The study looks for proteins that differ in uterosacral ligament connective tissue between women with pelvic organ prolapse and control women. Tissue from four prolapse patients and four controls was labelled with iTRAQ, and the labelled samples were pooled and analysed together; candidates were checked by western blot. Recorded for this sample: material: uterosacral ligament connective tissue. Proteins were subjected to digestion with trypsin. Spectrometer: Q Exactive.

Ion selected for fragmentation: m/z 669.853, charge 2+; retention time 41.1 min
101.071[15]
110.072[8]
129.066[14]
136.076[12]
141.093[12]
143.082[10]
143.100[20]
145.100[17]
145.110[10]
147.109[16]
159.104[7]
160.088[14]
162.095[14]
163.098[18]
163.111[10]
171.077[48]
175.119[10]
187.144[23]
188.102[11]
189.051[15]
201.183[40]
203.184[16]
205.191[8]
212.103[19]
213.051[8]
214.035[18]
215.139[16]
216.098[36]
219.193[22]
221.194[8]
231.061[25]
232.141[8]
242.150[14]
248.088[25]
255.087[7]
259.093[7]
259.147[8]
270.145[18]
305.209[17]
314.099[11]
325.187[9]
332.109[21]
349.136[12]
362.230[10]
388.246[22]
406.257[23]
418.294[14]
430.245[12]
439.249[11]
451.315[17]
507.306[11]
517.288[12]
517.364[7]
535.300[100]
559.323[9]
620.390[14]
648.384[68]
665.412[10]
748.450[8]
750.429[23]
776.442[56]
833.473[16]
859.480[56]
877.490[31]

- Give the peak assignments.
  y2 = 248.088; y3 = 349.136; b1 = 406.257; b2 = 535.300; b3 = 648.384; b4 = 776.442; b5 = 877.490; y2-NH3 = 231.061; y3-NH3 = 332.109; b2-H2O = 517.288; b5-H2O = 859.480; a2 = 507.306; a3 = 620.390; a4 = 748.450; immonium Q = 101.071; tag ion = 305.209

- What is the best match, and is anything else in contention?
  (itraq8)-TELQTITND, 99%

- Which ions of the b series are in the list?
  b1, b2, b3, b4 and b5.